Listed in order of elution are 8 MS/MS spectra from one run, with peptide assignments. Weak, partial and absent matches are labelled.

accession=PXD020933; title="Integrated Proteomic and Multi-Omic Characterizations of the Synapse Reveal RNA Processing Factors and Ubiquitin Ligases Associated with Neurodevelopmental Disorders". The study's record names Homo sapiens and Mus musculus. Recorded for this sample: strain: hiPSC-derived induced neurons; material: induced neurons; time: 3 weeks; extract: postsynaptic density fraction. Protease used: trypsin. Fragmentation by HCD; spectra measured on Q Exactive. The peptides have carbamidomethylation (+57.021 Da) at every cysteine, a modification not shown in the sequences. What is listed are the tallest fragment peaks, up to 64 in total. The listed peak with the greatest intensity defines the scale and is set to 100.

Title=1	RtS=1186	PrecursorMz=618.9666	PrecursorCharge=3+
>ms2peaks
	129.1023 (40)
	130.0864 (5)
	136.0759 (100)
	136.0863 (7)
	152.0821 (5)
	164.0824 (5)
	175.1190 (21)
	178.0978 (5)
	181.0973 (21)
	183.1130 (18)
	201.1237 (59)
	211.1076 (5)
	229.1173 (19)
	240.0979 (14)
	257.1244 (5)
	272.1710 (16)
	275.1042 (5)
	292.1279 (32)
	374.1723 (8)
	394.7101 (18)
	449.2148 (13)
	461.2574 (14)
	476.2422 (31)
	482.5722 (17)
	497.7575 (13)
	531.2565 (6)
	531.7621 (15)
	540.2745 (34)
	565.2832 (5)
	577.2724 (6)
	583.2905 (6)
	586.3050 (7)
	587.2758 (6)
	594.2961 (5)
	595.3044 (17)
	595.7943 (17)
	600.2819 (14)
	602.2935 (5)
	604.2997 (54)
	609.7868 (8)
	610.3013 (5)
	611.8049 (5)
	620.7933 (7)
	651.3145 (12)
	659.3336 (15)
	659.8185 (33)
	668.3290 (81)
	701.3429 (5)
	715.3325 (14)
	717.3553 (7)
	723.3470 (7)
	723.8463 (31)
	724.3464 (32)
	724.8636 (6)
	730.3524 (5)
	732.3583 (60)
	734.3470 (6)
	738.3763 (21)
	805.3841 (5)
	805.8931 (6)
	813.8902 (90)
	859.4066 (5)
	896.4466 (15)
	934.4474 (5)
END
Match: none found

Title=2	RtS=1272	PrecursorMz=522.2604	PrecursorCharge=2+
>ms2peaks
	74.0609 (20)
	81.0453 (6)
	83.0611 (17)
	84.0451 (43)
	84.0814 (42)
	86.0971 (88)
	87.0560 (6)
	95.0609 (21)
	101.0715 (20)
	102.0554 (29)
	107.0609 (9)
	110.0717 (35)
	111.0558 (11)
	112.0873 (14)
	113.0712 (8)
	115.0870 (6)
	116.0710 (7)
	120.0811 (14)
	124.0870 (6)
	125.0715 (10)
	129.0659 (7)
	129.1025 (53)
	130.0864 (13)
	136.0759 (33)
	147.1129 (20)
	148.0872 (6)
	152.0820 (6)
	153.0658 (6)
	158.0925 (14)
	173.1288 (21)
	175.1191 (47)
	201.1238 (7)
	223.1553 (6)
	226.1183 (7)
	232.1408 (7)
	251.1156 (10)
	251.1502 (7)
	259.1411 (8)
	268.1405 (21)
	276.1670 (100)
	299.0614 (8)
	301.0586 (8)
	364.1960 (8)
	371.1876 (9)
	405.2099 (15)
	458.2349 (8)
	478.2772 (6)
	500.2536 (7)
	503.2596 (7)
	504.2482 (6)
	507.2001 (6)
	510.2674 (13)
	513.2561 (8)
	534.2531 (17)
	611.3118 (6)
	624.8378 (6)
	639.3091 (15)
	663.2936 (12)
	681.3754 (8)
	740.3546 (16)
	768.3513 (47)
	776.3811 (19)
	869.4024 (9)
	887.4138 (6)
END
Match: [Gln->pyro-Glu]-QRLEEETR (confidence 99%)
Error: +1.8 ppm; Share of listed intensity explained: 56%; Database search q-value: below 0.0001
Annotated peaks: 276.1670 (y2), 86.0971 (imm(L/I)), 175.1191 (y1), 768.3513 (b6), 84.0451 (a1), 102.0554 (imm(E)), 268.1405 (b2), 74.0609 (imm(T)), 101.0715 (imm(Q)), 776.3811 (y6), 534.2531 (y4), 740.3546 (a6), 639.3091 (b5), 405.2099 (y3), 158.0925 (y1-NH3), 112.0873 (imm(R-NH3)), 510.2674 (b4), 663.2936 (y5), 251.1156 (b2-NH3), 869.4024 (b7), 458.2349 (y7-NH3 2+), 364.1960 (b3-NH3), 513.2561 (p-H2O 2+), 259.1411 (y2-NH3), 611.3118 (a5)

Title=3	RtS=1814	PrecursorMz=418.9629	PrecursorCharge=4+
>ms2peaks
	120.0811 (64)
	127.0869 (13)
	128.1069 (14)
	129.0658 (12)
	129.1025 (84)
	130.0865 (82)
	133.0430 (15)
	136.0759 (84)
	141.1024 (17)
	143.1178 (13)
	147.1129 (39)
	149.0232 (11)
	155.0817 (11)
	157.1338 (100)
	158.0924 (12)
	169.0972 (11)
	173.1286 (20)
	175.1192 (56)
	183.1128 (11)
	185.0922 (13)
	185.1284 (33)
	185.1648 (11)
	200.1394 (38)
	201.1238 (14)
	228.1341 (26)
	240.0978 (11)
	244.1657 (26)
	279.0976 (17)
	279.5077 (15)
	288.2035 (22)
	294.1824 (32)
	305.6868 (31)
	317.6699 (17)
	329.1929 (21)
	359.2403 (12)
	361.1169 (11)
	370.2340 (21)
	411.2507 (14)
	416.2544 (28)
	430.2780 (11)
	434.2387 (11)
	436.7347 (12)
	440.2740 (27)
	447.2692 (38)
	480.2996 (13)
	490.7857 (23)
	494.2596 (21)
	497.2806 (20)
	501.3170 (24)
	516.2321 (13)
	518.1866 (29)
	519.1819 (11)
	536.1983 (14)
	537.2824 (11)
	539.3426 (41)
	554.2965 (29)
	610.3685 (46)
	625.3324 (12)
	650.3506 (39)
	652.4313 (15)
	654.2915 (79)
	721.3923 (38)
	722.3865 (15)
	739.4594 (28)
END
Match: QQDLSHCPPPPQLR (confidence 90%)
Error: +4.4 ppm; Share of listed intensity explained: 11%; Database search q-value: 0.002; Taxon: Homo sapiens
Annotated peaks: 175.1192 (y1), 610.3685 (y5), 305.6868 (y5 2+), 288.2035 (y2), 133.0430 (imm(C(cam))), 158.0924 (y1-NH3), 240.0978 (b2-NH3)

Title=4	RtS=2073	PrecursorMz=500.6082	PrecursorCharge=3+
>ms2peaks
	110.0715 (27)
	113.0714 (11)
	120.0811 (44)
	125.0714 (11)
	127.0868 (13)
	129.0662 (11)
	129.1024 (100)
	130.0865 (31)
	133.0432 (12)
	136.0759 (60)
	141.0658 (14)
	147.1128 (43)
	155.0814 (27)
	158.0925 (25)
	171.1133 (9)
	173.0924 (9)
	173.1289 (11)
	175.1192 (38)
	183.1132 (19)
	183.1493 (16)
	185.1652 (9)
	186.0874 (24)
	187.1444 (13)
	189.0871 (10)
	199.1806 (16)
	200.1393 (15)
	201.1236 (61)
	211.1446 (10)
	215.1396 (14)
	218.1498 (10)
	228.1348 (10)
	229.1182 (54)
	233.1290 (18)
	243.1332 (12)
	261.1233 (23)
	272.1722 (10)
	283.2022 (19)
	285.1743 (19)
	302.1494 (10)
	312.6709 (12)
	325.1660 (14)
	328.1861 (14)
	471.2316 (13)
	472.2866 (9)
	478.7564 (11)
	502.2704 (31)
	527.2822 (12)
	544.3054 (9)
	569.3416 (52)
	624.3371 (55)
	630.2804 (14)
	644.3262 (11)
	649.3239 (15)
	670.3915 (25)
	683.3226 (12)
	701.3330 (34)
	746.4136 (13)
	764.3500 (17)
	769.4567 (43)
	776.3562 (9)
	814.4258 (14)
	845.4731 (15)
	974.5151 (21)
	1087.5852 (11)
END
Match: NANLIEVNEEVKK (confidence 90%)
Error: +2.4 ppm; Share of listed intensity explained: 20%; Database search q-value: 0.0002
Annotated peaks: 129.1024 (y1-H2O), 147.1128 (y1), 130.0865 (y1-NH3), 158.0925 (a2), 186.0874 (b2), 974.5151 (y8), 845.4731 (y7), 478.7564 (y8-H2O 2+), 544.3054 (y9 2+)

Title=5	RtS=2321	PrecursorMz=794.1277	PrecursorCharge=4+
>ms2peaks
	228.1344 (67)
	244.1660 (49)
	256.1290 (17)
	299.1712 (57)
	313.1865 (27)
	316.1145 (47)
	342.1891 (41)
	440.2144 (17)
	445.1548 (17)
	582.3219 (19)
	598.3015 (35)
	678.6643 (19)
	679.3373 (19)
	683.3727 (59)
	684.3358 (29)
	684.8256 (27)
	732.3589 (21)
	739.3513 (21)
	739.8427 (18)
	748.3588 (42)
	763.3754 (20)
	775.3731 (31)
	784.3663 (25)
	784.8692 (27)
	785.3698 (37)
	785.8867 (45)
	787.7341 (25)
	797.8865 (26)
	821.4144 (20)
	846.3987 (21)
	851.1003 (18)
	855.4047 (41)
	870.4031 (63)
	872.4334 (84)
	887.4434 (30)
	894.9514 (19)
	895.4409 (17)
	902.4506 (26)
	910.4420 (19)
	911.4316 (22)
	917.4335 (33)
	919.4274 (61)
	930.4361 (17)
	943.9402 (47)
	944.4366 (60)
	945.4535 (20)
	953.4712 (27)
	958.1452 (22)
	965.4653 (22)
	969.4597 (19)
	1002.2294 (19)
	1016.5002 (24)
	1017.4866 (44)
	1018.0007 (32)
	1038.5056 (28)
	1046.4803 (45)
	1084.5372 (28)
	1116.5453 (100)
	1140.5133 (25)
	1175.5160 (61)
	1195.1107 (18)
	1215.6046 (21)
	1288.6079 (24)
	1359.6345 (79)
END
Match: [Acetyl]-SGEENPASKPTPVQDVQGDGRWM[Oxidation]SLHHR (confidence 90%)
Error: +2.3 ppm; Share of listed intensity explained: 38%; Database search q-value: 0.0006; Taxon: Homo sapiens
Annotated peaks: 1116.5453 (y19 2+), 872.4334 (y23 3+), 919.4274 (y15 2+), 316.1145 (b3), 1017.4866 (y17 2+), 748.3588 (y12 2+), 855.4047 (y14 2+), 598.3015 (y9 2+), 684.3358 (y11 2+), 1084.5372 (y19-CH4SO 2+), 953.4712 (y25 3+), 313.1865 (int SKP), 797.8865 (y13 2+), 1140.5133 (b11), 739.3513 (y12-H2O 2+), 846.3987 (y14-H2O 2+), 1215.6046 (y21-NH3 2+), 678.6643 (y17 3+), 582.3219 (int PASKPT), 910.4420 (y24 3+), 739.8427 (y12-NH3 2+), 445.1548 (b4), 440.2144 (int PVQD), 256.1290 (int PAS)
Another precursor seems to contribute: VQALEEANNDLENK/2 at m/z 793.89, with 228.1344 (b2), 299.1712 (b3), 732.3589 (y6), 917.4335 (y8), 969.4597 (b9), 1046.4803 (y9), 1175.5160 (y10), 1288.6079 (y11), 1359.6345 (y12)

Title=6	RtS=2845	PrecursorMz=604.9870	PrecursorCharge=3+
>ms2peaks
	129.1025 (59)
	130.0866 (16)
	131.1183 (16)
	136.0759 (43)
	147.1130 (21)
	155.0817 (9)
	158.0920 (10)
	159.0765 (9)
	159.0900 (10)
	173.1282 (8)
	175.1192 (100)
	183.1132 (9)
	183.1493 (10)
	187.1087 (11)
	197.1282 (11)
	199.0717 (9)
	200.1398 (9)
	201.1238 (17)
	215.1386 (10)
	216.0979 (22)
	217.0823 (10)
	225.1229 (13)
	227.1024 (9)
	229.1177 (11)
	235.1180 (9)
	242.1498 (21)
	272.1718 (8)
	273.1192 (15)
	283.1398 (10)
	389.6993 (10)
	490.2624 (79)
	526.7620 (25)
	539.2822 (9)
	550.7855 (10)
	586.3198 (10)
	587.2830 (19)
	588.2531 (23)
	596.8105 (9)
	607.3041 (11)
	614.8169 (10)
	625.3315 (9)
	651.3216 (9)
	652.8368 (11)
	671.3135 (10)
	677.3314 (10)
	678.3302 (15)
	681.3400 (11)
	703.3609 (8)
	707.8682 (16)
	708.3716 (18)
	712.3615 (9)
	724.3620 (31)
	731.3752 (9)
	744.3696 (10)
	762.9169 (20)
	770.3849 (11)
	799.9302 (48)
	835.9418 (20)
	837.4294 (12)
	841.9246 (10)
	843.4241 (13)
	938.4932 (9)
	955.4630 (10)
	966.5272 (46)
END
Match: KKYPYWPHQPIENL (confidence 35%)
Annotated peaks: 129.1025 (b2 2+), 136.0759 (imm(Y)), 229.1177 (y2-NH3), 614.8169 (b9 2+), 159.0900 (imm(W)), 550.7855 (b8 2+)

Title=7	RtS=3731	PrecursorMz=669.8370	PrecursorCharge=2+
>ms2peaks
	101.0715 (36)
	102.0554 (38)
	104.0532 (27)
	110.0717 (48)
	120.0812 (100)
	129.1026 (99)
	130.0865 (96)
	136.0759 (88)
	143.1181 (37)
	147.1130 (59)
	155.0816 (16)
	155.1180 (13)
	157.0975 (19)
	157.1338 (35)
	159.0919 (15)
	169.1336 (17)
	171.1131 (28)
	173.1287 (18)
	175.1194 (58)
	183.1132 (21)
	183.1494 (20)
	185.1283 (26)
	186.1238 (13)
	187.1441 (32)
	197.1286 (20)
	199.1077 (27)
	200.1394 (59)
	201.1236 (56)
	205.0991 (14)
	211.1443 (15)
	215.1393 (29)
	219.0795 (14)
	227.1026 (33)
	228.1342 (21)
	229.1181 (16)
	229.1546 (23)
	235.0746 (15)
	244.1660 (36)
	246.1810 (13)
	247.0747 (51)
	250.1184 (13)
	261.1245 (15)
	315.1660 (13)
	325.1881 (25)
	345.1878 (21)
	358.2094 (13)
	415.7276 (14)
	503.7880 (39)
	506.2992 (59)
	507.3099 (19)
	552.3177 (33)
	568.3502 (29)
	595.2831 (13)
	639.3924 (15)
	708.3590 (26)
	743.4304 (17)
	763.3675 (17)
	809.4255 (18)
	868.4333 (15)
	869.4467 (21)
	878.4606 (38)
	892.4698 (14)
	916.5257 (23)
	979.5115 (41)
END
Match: MDITGLSDPYVK (confidence 99%)
Error: +4.3 ppm; Share of listed intensity explained: 32%; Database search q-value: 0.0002; Taxon: Mus musculus
Annotated peaks: 129.1026 (y1-H2O), 130.0865 (y1-NH3), 136.0759 (imm(Y)), 147.1130 (y1), 506.2992 (y4), 247.0747 (b2), 979.5115 (y9), 878.4606 (y8), 104.0532 (imm(M)), 708.3590 (y6), 229.1546 (y2-NH3), 219.0795 (a2), 246.1810 (y2)

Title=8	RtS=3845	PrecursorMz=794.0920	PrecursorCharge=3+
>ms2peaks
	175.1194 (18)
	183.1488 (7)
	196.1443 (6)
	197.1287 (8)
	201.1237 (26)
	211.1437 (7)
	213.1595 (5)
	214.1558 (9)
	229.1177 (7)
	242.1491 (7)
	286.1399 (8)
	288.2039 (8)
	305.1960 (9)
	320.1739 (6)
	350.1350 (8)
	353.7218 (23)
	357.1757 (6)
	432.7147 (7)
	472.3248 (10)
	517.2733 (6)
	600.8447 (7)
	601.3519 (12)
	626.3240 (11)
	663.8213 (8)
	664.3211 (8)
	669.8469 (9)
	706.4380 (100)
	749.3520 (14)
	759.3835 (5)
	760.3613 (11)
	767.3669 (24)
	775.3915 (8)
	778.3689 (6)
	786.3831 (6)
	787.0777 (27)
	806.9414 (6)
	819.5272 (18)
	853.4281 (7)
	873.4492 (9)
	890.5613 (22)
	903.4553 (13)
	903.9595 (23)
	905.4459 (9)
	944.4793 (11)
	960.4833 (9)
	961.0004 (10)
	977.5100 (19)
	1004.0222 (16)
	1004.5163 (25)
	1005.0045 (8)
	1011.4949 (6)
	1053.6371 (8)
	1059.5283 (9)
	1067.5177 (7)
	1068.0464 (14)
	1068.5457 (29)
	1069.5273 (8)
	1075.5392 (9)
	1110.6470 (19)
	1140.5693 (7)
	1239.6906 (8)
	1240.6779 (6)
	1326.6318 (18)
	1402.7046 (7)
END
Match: [Gln->pyro-Glu]-QLQEERPELSESELTRLLAR (confidence 90%)
Error: +6.2 ppm; Share of listed intensity explained: 16%; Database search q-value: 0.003
Annotated peaks: 1068.5457 (b18 2+ isotope), 767.3669 (b6), 175.1194 (y1), 749.3520 (b6-H2O), 1068.0464 (b18 2+), 472.3248 (y4), 1059.5283 (b18-NH3 2+), 197.1287 (a2), 432.7147 (b7 2+)